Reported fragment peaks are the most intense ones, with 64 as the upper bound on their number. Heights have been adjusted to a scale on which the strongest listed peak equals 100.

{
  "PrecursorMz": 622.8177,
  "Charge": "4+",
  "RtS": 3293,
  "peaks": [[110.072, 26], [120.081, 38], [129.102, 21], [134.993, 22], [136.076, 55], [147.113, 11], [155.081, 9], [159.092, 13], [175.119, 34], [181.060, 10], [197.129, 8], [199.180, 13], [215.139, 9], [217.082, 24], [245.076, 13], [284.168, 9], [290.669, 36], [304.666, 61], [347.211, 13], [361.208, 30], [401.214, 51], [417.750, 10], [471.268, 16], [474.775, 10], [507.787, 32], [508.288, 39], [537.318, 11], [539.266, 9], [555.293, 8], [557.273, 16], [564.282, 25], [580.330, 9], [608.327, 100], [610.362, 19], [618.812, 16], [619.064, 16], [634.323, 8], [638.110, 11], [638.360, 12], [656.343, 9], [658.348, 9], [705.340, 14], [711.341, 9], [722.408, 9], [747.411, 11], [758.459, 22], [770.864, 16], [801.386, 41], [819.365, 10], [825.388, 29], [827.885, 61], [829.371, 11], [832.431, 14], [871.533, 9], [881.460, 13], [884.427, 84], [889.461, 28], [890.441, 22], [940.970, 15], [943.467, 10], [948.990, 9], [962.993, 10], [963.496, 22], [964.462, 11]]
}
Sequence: NRVTHILNMAREIDNFYPER
Assignment confidence: very strong
Molecular formula: C108H170N34O32S
Theoretical neutral mass: 2487.2441 Da
Share of listed intensity explained: 57%
Cleavages seen: 11 of 19
Source protein: Protein phosphatase Slingshot homolog 3 (SSH3, Q8TE77)
Protein positions: 353-372
Organism: Homo sapiens
Neutral mass: 2487.242 Da
Order not fixed by the main ion series: N1-T4, A10-D14, P18-E19
Interpreted peaks:
- b5, 608.327
- y14++, 884.427
- b5++, 304.666
- y13++, 827.885
- Y immonium, 136.076
- y3, 401.214
- F immonium, 120.081
- y1, 175.119
- b6++, 361.208
- y6, 825.388
- b15++, 889.461
- H immonium, 110.072
- y4, 564.282
- b16++ isotope, 963.496
- b4, 471.268
- y12++, 770.864
- y15++, 940.970
- y11++, 705.340
- b14++, 832.431
- b16++, 962.993
- y13-NH3++, 819.365
- b8++, 474.775
- b7++, 417.750
- y5, 711.341
- a5, 580.330
- b14+++, 555.293

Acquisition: Organism: Homo sapiens. Protein digestion was performed with trypsin. Method used for fragmentation: HCD.